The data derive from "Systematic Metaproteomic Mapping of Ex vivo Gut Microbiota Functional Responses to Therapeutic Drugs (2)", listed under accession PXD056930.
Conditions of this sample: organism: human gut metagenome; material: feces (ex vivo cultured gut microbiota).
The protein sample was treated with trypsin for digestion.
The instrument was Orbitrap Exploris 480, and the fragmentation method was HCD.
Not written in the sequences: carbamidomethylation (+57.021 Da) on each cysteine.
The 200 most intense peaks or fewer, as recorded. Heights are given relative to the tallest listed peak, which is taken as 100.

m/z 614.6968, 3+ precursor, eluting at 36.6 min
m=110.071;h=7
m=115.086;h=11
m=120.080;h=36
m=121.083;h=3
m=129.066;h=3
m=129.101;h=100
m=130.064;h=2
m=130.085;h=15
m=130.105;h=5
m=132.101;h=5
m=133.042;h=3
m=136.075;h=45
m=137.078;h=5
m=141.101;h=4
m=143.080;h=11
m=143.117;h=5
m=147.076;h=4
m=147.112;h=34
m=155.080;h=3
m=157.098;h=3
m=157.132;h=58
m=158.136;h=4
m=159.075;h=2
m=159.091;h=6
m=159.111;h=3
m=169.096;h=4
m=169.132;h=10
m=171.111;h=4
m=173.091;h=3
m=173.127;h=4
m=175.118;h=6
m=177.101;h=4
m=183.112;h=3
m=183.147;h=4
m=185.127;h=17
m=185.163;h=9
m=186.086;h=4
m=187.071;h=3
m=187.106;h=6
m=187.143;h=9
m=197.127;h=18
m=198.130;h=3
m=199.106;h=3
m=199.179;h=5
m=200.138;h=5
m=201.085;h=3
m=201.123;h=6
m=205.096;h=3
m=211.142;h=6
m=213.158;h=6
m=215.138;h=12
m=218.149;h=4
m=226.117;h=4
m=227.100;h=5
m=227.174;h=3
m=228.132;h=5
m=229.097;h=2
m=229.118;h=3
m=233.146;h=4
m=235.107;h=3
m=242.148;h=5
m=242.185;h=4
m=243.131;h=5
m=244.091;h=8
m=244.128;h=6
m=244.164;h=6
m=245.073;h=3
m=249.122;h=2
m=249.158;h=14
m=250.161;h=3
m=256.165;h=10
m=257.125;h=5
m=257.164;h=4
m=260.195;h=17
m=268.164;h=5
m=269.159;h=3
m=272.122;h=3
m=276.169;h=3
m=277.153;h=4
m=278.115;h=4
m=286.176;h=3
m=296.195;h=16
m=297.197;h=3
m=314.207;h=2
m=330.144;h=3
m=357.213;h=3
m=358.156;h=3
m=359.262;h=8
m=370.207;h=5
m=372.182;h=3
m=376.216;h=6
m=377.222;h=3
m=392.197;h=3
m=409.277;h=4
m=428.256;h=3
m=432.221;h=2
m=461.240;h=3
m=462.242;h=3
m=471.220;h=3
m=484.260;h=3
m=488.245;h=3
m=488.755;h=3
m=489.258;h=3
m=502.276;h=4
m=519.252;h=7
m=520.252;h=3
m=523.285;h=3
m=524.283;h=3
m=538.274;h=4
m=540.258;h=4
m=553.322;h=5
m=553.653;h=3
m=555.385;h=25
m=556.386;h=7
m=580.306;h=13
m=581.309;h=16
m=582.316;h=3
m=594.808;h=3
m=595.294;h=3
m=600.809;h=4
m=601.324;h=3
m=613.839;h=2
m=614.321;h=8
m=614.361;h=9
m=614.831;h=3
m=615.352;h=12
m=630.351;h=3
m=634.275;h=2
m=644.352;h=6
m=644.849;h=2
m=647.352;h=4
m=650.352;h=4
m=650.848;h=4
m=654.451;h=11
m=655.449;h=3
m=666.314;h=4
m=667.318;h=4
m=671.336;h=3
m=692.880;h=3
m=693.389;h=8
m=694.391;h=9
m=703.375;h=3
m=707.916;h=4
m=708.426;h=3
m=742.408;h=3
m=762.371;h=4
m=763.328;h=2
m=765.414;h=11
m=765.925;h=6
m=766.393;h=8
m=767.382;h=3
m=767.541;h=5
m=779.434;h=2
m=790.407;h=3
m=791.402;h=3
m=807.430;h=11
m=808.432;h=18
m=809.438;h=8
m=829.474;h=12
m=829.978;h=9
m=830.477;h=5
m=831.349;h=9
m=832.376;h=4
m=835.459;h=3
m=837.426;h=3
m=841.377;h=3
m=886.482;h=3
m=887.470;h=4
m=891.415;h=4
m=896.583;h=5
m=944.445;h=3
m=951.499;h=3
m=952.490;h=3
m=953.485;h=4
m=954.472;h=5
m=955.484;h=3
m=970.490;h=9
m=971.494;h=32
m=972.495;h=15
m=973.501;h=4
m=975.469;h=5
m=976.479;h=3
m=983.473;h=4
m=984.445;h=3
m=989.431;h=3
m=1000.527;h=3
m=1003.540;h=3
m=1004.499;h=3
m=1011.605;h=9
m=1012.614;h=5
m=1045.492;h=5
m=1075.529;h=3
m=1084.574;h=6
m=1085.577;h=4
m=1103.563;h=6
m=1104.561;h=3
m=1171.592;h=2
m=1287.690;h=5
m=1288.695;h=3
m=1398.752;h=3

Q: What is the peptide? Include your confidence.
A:
1. AIKDGAFKDEIVPVVIK (prob. 99%)

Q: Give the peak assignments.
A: F immonium 120.08, F immonium 13C 121.08, y1-H2O+ 129.10, y1-NH3+ 130.09, y1-H2O+ 13C 130.11, y1+ 147.11, a2+ 157.13, a2+ 13C 158.14, b2+ 185.13, y2-H2O+ 242.19, internal-DGA 244.09, y2+ 260.20, b3-NH3+ 296.20, b3-NH3+ 13C 297.20, internal-IKD 357.21, internal-DEI 358.16, y3+ 359.26, internal-IVPV 409.28, b4+ 428.26, b10++ 538.27, y15+++ 553.32, y15+++ 13C 553.65, y5+ 555.39, y5+ 13C 556.39, b11++ 594.81, b12++ 644.35, b12++ 13C 644.85, y6+ 654.45, y6+ 13C 655.45, b13++ 692.88, b7+ 703.38, y13++ 707.92, b14++ 742.41, y7+ 767.54, y15++ 829.47, y15++ 13C 829.98, y15++ 13C2 830.48, y8+ 896.58, y9+ 1011.61, y9+ 13C 1012.61, b10+ 1075.53, b11-NH3+ 1171.59, b12+ 1287.69, b12+ 13C 1288.70